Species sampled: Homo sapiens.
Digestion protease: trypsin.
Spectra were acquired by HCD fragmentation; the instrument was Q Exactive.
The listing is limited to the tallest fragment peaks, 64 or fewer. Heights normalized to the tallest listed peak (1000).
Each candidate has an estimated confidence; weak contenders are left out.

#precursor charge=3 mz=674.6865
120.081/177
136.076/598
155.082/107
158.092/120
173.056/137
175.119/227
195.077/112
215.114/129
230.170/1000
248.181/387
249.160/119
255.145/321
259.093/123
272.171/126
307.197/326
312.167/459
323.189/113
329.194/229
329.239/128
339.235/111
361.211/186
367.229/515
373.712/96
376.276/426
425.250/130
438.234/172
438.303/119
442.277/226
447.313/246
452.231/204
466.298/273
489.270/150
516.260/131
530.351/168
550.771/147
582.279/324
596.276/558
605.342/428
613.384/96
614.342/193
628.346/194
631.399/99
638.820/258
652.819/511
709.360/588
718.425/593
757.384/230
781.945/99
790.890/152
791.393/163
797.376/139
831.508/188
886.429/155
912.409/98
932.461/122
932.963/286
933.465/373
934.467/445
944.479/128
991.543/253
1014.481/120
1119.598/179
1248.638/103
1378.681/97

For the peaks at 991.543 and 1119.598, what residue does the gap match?
Between the peaks lies a gap of 128.055, matching glutamine (Q), for which the residue mass is 128.059.

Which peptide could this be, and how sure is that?
[TMT6plex]-MQREEQC[Carbamidomethyl]ILYLGPR - almost certain, 99%

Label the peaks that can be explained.
tag ion (230.170), immonium Y (136.076), y6+ (718.425), b9++ (709.360), b7++ (596.276), b8++ (652.819), y3-NH3+ (312.167), y5+ (605.342), y2-NH3+ (255.145), y8+ (991.543), b4-NH3+ (757.384), y3+ (329.194), y1+ (175.119), y4+ (442.277), b5++ (452.231), b3-NH3+ (628.346), y7+ (831.508), b1+ (361.211), y9+ (1119.598), b10++ isotope (791.393), b5-NH3+ (886.429), b10++ (790.890), b2+ (489.270), b6++ (516.260), y4-NH3+ (425.250), y2+ (272.171), internal-EE (259.093), y1-NH3+ (158.092), b6-NH3+ (1014.481), b3++ (323.189), internal-GP (155.082), y10+ (1248.638)

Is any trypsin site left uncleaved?
Yes, 1; the enzyme did not cut after R3.

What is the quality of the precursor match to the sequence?
Compared with the calculated m/z (674.6869), the error amounts to -0.6 ppm.